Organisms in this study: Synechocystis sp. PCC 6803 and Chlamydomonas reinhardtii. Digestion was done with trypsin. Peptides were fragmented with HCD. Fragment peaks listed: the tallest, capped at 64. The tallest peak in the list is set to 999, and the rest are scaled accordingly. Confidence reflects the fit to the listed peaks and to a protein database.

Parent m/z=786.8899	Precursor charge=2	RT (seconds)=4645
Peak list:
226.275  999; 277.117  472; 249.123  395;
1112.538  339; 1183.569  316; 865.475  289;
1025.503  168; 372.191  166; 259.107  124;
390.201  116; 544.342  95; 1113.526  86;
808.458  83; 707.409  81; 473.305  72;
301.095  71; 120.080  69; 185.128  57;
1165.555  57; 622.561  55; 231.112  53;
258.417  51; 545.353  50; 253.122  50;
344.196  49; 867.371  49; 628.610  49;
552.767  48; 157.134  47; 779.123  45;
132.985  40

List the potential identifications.
EFIASC(cam)GTYANLVK [near certain]

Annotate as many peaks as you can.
{"b2": 277.117, "a2": 249.123, "y10": 1112.538, "y11": 1183.569, "y8": 865.475, "y9": 1025.503, "b3-H2O": 372.191, "b2-H2O": 259.107, "b3": 390.201, "y5": 544.342, "y7": 808.458, "y6": 707.409, "y4": 473.305, "immonium F": 120.080, "int IA": 185.128, "y11-H2O": 1165.555, "int IA-CO": 157.134}

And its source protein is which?
ABC transporter domain-containing protein (CHLRE_11g467781v5, A0A2K3D802, Chlamydomonas reinhardtii), residues 323 to 336.

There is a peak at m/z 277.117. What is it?
Assignment for m/z 277.117: b2, i.e. the first 2 residues (EF), charge 1+.

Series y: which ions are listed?
y4, y5, y6, y7, y8, y9, y10 and y11.